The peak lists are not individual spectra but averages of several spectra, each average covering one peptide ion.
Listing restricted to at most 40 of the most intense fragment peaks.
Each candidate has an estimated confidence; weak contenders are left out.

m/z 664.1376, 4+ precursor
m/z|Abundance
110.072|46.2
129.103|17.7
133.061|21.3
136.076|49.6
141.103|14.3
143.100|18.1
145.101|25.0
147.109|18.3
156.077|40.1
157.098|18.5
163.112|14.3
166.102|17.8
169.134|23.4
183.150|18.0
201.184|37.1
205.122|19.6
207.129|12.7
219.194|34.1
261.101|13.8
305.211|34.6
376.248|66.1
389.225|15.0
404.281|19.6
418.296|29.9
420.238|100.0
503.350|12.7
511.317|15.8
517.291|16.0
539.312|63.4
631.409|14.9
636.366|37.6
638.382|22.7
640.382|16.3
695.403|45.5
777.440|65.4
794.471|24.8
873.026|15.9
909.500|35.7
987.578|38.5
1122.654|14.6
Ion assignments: 110.07 (H immonium), 129.10 (int(VG-CO)), 136.08 (Y immonium), 156.08 (y1), 157.10 (int(VG)), 305.21 (intact tag), 376.25 (b1), 389.23 (y7(2+)), 511.32 (a2), 539.31 (b2), 638.38 (b3), 695.40 (b4), 777.44 (y7), 794.47 (b5), 873.03 (y13(2+)), 909.50 (b6), 987.58 (y9)
First choice: [iTRAQ8plex]-AYVGVDPVK[iTRAQ8plex]EPIPVRPTAH
Assignment confidence: 99%
Cleavages seen: 9 of 18 | Stretches of unproven order: P7-E10, P11-I12, P13-A18

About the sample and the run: The sample comes from Escherichia coli. Fragmentation: HCD.